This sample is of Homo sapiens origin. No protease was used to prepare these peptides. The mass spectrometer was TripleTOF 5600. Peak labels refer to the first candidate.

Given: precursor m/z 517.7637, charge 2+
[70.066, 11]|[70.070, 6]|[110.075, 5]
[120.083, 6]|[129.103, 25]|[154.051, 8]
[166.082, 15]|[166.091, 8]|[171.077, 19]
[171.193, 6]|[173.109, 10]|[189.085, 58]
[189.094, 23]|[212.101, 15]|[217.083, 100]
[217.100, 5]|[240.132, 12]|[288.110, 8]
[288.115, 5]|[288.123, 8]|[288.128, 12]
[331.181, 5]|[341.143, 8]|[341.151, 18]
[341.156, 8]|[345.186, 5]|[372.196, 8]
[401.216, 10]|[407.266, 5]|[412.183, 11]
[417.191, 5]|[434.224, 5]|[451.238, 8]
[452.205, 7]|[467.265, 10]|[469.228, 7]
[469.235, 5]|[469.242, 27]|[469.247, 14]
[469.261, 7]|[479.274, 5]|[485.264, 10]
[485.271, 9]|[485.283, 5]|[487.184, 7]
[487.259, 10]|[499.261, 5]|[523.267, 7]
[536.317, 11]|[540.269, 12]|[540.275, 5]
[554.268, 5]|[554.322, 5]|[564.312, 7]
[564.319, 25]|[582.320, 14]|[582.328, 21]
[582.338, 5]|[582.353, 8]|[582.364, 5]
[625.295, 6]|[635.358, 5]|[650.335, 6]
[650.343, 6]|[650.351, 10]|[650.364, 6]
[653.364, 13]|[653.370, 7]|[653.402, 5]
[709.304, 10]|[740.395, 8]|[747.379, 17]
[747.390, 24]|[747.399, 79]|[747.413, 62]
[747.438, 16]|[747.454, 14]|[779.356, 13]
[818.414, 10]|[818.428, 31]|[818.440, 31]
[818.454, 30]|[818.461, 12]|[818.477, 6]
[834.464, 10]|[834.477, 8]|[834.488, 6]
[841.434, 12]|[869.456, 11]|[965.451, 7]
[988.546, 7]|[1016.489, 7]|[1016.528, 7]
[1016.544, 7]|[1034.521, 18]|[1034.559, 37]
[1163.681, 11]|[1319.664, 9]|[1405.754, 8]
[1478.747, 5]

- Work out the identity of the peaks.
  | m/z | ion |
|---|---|
| 407.266 | y3 |
| 536.317 | y4 |
| 650.351 | y5 |
| 747.399 | y6 |
| 818.440 | y7 |
| 217.083 | b2 |
| 288.123 | b3 |
| 401.216 | y7-NH3²⁺ |
| 189.085 | a2 |
| 1034.521 | prec |
| 412.183 | int EAPN |
| 469.242 | int PNEK |
| 485.271 | int NEKL |
| 582.328 | int PNEKL |
| 70.066 | imm P |
| 120.083 | imm F |

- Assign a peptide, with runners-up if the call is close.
  SEAPNEKLF
Estimated probability: 99%